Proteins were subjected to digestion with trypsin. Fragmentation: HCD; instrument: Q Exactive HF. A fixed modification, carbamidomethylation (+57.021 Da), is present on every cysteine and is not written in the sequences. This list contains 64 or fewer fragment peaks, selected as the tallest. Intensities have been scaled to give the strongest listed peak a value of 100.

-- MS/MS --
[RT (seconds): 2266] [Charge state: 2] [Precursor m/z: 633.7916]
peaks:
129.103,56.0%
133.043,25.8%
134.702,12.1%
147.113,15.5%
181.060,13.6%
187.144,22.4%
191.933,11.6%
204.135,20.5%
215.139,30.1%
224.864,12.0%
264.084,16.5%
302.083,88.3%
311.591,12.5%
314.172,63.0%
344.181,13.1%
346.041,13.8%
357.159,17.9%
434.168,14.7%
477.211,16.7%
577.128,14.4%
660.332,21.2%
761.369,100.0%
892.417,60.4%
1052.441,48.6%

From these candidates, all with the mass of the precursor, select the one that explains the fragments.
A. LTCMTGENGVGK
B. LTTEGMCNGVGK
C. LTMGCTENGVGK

LTCMTGENGVGK (A). Count the b and y ions that match: 7 for A, 4 for B and 4 for C.

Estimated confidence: very high
Assignments: 129.103: y1-H2O, 133.043: Imm-C(cam), 147.113: y1, 187.144: a2, 204.135: y2, 215.139: b2, 357.159: b3-H2O, 660.332: y7, 761.369: y8, 892.417: y9, 1052.441: y10